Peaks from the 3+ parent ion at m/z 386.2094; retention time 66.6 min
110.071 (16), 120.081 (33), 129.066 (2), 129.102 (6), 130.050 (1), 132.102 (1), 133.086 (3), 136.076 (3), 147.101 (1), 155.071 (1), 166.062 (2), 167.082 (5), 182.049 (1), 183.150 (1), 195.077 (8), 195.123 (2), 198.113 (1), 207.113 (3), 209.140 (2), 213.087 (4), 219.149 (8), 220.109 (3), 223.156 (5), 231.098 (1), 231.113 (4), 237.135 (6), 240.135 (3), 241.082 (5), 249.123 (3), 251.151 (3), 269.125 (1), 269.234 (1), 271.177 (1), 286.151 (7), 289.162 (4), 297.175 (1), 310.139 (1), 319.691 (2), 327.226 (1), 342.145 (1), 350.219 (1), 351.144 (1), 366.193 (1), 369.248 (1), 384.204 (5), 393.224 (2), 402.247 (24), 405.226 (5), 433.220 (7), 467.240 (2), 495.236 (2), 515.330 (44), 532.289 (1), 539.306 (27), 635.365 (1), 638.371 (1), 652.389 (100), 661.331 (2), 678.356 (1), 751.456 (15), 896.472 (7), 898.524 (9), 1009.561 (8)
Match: EEFVHINRL (99%)
Modifications: none; Calculated mass: 1155.6037 Da; Error: +2.3 ppm; Matched intensity: 66%; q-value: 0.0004
Annotation: 110.071 (H immonium) | 120.081 (F immonium) | 132.102 (y1+) | 209.140 (internal-VH-CO) | 223.156 (internal-HI-CO) | 231.098 (a2+) | 237.135 (internal-VH) | 241.082 (b2-H2O+) | 251.151 (internal-HI) | 271.177 (y2-NH3+) | 350.219 (internal-VHI) | 384.204 (internal-FVH) | 402.247 (y3+) | 515.330 (y4+) | 635.365 (y5-NH3+) | 652.389 (y5+) | 751.456 (y6+) | 898.524 (y7+) | 1009.561 (y8-H2O+)

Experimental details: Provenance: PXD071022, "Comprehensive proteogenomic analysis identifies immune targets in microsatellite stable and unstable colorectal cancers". The specimen is from Homo sapiens. Sample details: material: primary tumor tissue (large intestine); clinical group: colorectal adenocarcinoma; extract: HLA class I peptides (W6/32 immunoprecipitation). Was there a digestion step? No, the peptides were measured without protease treatment. Mass spectrometer: Orbitrap Ascend.